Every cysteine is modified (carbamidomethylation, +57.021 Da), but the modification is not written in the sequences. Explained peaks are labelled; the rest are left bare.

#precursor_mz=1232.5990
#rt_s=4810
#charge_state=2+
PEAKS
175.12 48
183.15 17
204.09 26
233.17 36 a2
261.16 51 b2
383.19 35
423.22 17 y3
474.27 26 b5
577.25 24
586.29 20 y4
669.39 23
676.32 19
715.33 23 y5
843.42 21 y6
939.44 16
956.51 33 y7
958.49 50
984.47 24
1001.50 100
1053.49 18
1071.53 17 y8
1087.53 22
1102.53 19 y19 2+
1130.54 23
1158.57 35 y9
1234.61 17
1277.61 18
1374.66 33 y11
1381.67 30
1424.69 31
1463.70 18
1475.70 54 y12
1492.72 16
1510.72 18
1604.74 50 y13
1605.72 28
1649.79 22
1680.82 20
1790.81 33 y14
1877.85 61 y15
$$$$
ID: LFVGGISWETSESDLKEYFEK
Confidence: 0.99
Mods: none | Chemical formula: C114H166N24O37 | Intensity explained: 44% | Cleavages seen: 14 of 20 | Protein match: RRM domain-containing protein (DPMN_181670, A0A9D4DFQ5) | Location: 28-48 | Species: Dreissena polymorpha | Stretches of unproven order: L1-F2, V3-G5, S11-E12, F19-K21

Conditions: The sample was sourced from Dreissena polymorpha. The proteins were cleaved with trypsin. Which instrument? Q Exactive.